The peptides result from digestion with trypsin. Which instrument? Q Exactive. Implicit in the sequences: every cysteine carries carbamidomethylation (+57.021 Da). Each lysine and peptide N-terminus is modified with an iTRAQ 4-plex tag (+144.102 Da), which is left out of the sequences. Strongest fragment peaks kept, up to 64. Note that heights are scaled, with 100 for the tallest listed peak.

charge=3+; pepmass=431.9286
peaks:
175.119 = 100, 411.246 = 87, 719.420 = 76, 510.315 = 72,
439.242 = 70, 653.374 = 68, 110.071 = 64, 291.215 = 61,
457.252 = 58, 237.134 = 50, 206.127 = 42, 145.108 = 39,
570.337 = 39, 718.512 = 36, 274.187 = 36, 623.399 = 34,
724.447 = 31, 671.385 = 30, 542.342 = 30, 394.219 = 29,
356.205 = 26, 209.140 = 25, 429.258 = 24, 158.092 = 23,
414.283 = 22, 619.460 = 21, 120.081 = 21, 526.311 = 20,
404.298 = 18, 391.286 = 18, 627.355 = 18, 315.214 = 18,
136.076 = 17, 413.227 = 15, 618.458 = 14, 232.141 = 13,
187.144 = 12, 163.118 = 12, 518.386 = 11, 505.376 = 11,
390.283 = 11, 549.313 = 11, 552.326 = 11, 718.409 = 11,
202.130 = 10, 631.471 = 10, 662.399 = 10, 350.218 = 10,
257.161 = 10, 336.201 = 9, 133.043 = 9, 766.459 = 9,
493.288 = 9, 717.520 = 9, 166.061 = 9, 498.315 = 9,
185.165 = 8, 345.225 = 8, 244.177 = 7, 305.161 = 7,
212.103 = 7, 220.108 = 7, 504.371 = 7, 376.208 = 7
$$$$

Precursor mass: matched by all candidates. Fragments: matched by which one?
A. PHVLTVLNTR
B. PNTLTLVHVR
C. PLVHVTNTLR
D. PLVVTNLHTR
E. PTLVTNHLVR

B - PNTLTLVHVR.

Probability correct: 0.99
Explained peaks: y1+ +R (175.119), y2+ +V (274.187), y3+ +H (411.246), y3++ (206.127), y4+ +V (510.315), y5+ +L (623.399), y6+ +T (724.447), b2+ +PN (356.205), b3+ +T (457.252), b4+ +L (570.337), b5+ +T (671.385), y1-NH3+ (158.092), y2-NH3+ (257.161), y3-NH3+ (394.219), y4-NH3+ (493.288), b3-H2O+ (439.242), b4-H2O+ (552.326), b5-H2O+ (653.374), b6-H2O+ (766.459), a3+ (429.258), a4+ (542.342), VH-CO internal (209.140), VH internal (237.134), VHV internal (336.201), LVH internal (350.218), imm(H) (110.071), cleaved tag (145.108)